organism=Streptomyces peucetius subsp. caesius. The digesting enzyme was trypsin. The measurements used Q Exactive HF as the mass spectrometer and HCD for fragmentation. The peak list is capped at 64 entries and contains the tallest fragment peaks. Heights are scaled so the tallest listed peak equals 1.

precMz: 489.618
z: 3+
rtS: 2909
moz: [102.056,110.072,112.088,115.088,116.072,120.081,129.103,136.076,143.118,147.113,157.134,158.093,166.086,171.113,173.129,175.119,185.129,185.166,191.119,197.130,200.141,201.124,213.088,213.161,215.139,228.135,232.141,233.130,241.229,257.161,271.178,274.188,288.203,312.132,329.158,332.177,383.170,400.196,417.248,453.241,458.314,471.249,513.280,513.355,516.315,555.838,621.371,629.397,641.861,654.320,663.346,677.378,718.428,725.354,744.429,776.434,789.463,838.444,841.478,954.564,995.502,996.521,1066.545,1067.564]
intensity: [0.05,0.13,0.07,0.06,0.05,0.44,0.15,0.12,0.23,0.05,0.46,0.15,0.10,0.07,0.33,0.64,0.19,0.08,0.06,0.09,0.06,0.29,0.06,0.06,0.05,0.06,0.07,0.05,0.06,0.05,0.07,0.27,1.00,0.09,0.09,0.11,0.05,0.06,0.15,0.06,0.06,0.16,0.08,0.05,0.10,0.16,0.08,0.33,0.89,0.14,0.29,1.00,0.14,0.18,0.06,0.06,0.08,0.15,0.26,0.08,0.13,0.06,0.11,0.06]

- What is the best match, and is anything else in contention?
  LAGDRIPDLVEIR (prob. 0.99)

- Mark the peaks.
  288.20 -> y2 | 677.38 -> y12^2+ | 641.86 -> y11^2+ | 175.12 -> y1 | 157.13 -> a2 | 629.40 -> y5 | 841.48 -> y7 | 185.13 -> b2 | 555.84 -> y9^2+ | 158.09 -> y1-17 | 838.44 -> b8 | 417.25 -> y3 | 516.32 -> y4 | 329.16 -> internal GDR | 513.28 -> b5 | 954.56 -> y8 | 185.17 -> internal LV-28 | 271.18 -> y2-17 | 112.09 -> imm. R-17 | 400.20 -> internal AGDR | 744.43 -> y6 | 213.16 -> internal LV | 213.09 -> internal PD | 102.06 -> imm. E

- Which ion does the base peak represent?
  The peak at m/z 288.203 is assigned to y2, which represents the last 2 residues (IR), charge 1+.

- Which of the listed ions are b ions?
  b2, b5 and b8.